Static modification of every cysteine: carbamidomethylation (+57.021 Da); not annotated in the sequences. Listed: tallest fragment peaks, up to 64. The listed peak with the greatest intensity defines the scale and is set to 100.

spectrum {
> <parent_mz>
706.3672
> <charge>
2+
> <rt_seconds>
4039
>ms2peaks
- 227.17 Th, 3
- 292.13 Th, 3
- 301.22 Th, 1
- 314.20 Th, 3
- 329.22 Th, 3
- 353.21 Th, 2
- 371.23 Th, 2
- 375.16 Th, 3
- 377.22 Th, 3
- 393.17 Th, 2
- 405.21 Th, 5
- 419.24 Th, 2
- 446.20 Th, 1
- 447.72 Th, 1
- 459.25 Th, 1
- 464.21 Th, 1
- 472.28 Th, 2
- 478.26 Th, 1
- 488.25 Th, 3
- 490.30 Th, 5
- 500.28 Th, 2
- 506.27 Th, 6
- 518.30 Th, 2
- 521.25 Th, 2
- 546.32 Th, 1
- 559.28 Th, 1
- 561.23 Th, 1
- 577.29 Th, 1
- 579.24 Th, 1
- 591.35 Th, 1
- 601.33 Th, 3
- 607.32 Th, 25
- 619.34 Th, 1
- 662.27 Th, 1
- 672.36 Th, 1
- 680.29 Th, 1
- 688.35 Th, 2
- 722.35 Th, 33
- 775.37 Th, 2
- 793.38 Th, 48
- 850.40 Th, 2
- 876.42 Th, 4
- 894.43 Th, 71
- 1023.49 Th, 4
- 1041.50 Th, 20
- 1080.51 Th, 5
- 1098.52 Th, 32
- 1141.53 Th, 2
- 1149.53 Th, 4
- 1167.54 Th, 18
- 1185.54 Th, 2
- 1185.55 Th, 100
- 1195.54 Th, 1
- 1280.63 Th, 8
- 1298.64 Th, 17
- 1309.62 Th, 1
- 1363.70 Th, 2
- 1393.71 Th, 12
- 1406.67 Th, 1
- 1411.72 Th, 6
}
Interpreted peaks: 419.24 -> y3 +MLR; 506.27 -> y4 +S; 607.32 -> y5 +T; 722.35 -> y6 +D; 793.38 -> y7 +A; 894.43 -> y8 +T; 447.72 -> y8 2+; 1041.50 -> y9 +F; 521.25 -> y9 2+; 1098.52 -> y10 +G; 1185.55 -> y11 +S; 1298.64 -> y12 +L; 227.17 -> b2 +LL; 314.20 -> b3 +S; 371.23 -> b4 +G; 518.30 -> b5 +F; 619.34 -> b6 +T; 775.37 -> y7-H2O; 876.42 -> y8-H2O; 1023.49 -> y9-H2O; 1080.51 -> y10-H2O; 1167.54 -> y11-H2O; 1280.63 -> y12-H2O; 353.21 -> b4-H2O; 500.28 -> b5-H2O; 601.33 -> b6-H2O; 672.36 -> b7-H2O; 490.30 -> a5; 591.35 -> a6; 1411.72 -> precursor; 292.13 -> internal SGF; 393.17 -> internal SGFT; 405.21 -> internal LSGF
Peptide call: LLSGFTADTSMLR (possible) or ILSGFTADTSMLR (possible)
Precursor neutral mass: 1410.720 Da

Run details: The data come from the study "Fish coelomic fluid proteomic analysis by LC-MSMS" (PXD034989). Enzymatic digestion was performed using trypsin. Instrument for these spectra: timsTOF Pro.